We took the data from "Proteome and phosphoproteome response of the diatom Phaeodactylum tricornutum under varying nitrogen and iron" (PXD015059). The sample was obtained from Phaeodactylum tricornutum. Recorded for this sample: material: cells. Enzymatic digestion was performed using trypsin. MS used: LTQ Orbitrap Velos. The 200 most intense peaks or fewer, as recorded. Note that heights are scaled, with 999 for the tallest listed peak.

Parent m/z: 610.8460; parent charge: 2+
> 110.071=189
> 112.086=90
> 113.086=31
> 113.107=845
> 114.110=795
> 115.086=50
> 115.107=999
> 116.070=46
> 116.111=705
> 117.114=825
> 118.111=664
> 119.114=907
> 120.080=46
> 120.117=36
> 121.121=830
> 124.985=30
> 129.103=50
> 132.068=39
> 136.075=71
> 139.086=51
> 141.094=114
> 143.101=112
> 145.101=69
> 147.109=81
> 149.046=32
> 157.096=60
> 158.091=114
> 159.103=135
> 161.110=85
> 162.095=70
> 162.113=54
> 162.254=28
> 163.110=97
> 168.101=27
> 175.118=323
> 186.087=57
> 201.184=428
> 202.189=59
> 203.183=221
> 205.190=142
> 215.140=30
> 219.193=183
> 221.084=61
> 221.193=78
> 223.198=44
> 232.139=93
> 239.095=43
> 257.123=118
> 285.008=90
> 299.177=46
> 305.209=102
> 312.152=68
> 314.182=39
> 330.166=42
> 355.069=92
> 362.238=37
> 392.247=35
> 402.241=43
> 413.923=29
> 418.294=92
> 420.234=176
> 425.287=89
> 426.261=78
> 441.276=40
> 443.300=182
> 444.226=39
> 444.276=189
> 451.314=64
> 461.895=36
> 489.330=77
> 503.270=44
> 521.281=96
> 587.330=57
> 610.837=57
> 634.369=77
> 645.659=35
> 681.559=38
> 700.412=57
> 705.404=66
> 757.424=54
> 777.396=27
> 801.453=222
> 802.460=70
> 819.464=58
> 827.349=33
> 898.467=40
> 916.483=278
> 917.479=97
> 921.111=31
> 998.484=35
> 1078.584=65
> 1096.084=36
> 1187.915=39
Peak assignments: 112.09 (immonium R-NH3); 113.11 (reporter); 114.11 (reporter); 115.11 (reporter); 116.11 (reporter); 117.11 (reporter); 118.11 (reporter); 119.11 (reporter); 120.12 (reporter); 121.12 (reporter); 158.09 (y1-NH3); 175.12 (y1); 232.14 (y2); 257.12 (internal ANA); 305.21 (whole tag); 314.18 (y3-NH3); 392.25 (a1); 402.24 (y4); 420.23 (b1); 503.27 (b2-H2O); 521.28 (b2); 587.33 (y6); 634.37 (b3); 700.41 (y7); 705.40 (b4); 801.45 (y8); 802.46 (y8 isotope); 819.46 (b5)
Proposed peptide: [iTRAQ8plex]-DTIANAVGR, probability 0.99
Chemical formula: C44[13C]7H89N16[15N]O17; Calculated mass: 1219.6828 Da; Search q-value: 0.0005; Protein match: HSF-type DNA-binding domain-containing protein (PTTT1_LOCUS49265, A0A8J9X819); Observed mass: 1219.677 Da; Stretches of unproven order: A6-V7